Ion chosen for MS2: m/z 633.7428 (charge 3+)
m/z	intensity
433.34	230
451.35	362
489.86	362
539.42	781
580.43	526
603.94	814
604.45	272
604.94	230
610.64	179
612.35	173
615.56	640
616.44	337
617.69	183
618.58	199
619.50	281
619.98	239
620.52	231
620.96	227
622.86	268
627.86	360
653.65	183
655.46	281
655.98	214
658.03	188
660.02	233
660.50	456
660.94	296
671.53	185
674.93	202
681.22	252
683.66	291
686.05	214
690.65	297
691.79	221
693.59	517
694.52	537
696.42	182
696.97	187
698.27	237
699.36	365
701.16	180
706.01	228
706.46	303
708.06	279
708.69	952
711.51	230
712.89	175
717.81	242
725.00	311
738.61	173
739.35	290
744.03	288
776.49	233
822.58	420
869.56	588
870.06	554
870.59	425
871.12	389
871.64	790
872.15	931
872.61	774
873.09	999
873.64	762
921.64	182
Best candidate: [+304.2071]-K[+304.2071]QLVEIEK[+304.2071]
Estimated probability: 99%
Chemical formula: C68[13C]21H154N14[15N]6O23; Theoretical neutral mass: 1898.2022 Da; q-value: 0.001; Observed mass: 1898.207 Da
Annotation:
433.34	230	y1-H2O or b2^2
451.35	362	y1
489.86	362	b3^2
539.42	781	b4^2
580.43	526	y2
603.94	814	b5^2
604.45	272	?
604.94	230	?
610.64	179	?
612.35	173	?
615.56	640	?
616.44	337	?
617.69	183	?
618.58	199	?
619.50	281	?
619.98	239	?
620.52	231	?
620.96	227	?
622.86	268	?
627.86	360	prec-H2O^3
653.65	183	?
655.46	281	?
655.98	214	?
658.03	188	?
660.02	233	?
660.50	456	b6^2
660.94	296	?
671.53	185	?
674.93	202	?
681.22	252	?
683.66	291	?
686.05	214	?
690.65	297	?
691.79	221	?
693.59	517	y3
694.52	537	?
696.42	182	?
696.97	187	?
698.27	237	?
699.36	365	?
701.16	180	?
706.01	228	?
706.46	303	?
708.06	279	?
708.69	952	?
711.51	230	?
712.89	175	?
717.81	242	?
725.00	311	b7^2
738.61	173	?
739.35	290	?
744.03	288	?
776.49	233	?
822.58	420	y4
869.56	588	?
870.06	554	?
870.59	425	?
871.12	389	?
871.64	790	?
872.15	931	?
872.61	774	?
873.09	999	?
873.64	762	?
921.64	182	y5

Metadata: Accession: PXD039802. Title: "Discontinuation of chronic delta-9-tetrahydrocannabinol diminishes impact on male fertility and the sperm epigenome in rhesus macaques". The sample originates from Macaca mulatta. Sample conditions: run type: fraction series; material: seminal fluid; mixed conditions: pre-THC, moderate THC, heavy THC and post-discontinuation samples plus pooled reference. Peptides were produced with trypsin as the protease. The experiment used Orbitrap Fusion as its mass spectrometer. Low-resolution MS/MS; allow 0.5 m/z on fragment masses.